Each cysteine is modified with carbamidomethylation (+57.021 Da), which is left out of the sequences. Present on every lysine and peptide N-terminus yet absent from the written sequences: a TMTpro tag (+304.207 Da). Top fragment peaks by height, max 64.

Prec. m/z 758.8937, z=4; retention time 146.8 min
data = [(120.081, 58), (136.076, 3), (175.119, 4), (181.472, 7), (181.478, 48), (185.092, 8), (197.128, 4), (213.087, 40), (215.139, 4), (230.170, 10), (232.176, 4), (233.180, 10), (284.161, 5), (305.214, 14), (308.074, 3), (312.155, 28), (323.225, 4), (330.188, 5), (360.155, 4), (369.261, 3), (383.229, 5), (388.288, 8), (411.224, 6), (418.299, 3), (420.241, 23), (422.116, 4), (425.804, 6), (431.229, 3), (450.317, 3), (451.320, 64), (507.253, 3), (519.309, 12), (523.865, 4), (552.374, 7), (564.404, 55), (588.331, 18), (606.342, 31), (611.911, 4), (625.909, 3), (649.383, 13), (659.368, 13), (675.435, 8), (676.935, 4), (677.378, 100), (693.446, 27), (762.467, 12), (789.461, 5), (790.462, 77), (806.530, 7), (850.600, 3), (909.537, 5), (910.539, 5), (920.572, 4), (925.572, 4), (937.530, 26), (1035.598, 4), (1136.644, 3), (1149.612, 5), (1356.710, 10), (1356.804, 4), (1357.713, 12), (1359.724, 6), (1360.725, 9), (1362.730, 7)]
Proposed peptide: DVSALFPDVVNCM(ox)QTDNLELK
Confidence: near certain, 99%
Could also be: none found
Molecular formula: C119[13C]14H216N28[15N]4O43S2; Share of listed intensity explained: 75%; Bonds covered: 14 of 20; Observed mass: 3031.546 Da; Order not fixed by the main ion series: P7-D8, V9-Q14
Assigned peaks: 451.32 is y1, 564.40 is y2, 693.45 is y3, 806.53 is y4, 920.57 is y5, 1035.60 is y6, 1136.64 is y7, 420.24 is b1, 519.31 is b2, 606.34 is b3, 677.38 is b4, 790.46 is b5, 937.53 is b6, 1149.61 is b8, 675.44 is y3-H2O, 588.33 is b3-H2O, 659.37 is b4-H2O, 649.38 is a4, 762.47 is a5, 909.54 is a6, 185.09 is internal PD-CO, 213.09 is internal PD, 308.07 is internal CM(ox), 312.16 is internal PDV, 360.16 is internal FPD, 411.22 is internal PDVV, 422.12 is internal NCM(ox), 120.08 is imm(F), 305.21 is tag ion, 910.54 is a6 13C

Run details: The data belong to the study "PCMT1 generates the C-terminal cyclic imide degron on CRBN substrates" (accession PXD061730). Species listed for the study: Homo sapiens and Mus musculus. Recorded for this sample: run type: fraction series; material: hippocampus; tmt channels: wild type and Crbn knockout mice (4 each); fraction: 14. Protein cleavage by trypsin. For these measurements the instrument was Orbitrap Eclipse and fragmentation was done by HCD.